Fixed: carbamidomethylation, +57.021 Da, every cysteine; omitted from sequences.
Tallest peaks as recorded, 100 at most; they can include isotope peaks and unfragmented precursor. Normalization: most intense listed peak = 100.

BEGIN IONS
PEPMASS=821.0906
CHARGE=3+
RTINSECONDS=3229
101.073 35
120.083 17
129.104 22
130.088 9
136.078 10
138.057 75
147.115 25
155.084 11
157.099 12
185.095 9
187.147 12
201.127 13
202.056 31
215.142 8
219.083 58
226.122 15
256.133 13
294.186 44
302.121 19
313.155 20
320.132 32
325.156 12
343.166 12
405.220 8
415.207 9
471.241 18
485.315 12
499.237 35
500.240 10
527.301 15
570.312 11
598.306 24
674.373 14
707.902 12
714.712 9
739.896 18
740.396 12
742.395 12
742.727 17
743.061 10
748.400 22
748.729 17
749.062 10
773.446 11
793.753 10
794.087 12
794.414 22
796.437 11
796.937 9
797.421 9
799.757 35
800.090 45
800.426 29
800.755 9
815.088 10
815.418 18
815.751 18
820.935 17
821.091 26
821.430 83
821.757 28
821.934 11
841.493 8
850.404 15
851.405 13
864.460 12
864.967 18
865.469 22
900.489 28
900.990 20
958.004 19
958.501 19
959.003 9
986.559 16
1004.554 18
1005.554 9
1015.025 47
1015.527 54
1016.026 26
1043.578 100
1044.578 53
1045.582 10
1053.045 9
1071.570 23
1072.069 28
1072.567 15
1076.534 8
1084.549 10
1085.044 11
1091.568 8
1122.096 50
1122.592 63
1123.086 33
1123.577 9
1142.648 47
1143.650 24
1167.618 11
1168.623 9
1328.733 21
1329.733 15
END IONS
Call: AM[Oxidation]TLNDAHIFVRPDQIAEEFK (confident, 99%)
PTMs: oxidation on M2; Theoretical neutral mass: 2460.2107 Da; Error: +15.9 ppm; Intensity explained: 53%; Bonds covered: 12 of 20; Protein: Threonine--tRNA ligase (thrS, A0A2X0S0J4); Position in protein: 377-397; Organism: Brochothrix thermosphacta; Neutral mass: 2460.250 Da; Residues the ladder does not order: A1-M2, F10-R12, P13-D14, Q15-E19
Ion assignments: 101.073: imm. Q | 120.083: imm. F | 129.104: y1-H2O | 130.088: y1-NH3 | 147.115: y1 | 155.084: b2-CH4SO | 219.083: b2 | 256.133: b3-CH4SO | 294.186: y2 | 302.121: b3-H2O | 320.132: b3 | 343.166: LND internal | 405.220: y3-H2O | 415.207: b4-H2O | 714.712: y18+++ | 739.896: y12++ | 740.396: y12++ isotope | 748.400: y19+++ | 748.729: y19+++ isotope | 749.062: y19+++ 2nd isotope | 796.437: y13++ | 796.937: y13++ isotope | 799.757: prec-CH4SO+++ | 800.090: prec-CH4SO+++ isotope | 800.426: prec-CH4SO+++ 2nd isotope | 800.755: prec-CH4SO+++ 3rd isotope | 815.088: prec-H2O+++ | 815.418: prec-NH3+++ | 815.751: prec-NH3+++ isotope | 821.091: prec+++ | 864.460: y7 | 864.967: y14++ | 865.469: y14++ isotope | 900.489: y15++ | 900.990: y15++ isotope | 958.004: y16++ | 958.501: y16++ isotope | 959.003: y16++ 2nd isotope | 1015.025: y17++ | 1015.527: y17++ isotope | 1016.026: y17++ 2nd isotope | 1071.570: y18++ | 1072.069: y18++ isotope | 1072.567: y18++ 2nd isotope | 1076.534: y9 | 1084.549: b19++ | 1085.044: b19++ isotope | 1122.096: y19++ | 1122.592: y19++ isotope | 1123.086: y19++ 2nd isotope
Another precursor seems to contribute: SPQWVGGGVVFGPTPR (2+, m/z 820.94): 185.095: b2 | 313.155: b3 | 499.237: b4 | 527.301: y5 | 598.306: b5 | 674.373: y6 | 773.446: y7 | 986.559: y10 | 1043.578: y11 | 1142.648: y12 | 1328.733: y13

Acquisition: Conditions of this sample: material: bacterial cells; medium: meat simulation medium; time: exponential growth phase. Peptides were generated by digestion with trypsin. Run on Q Exactive HF-X, fragmented with HCD.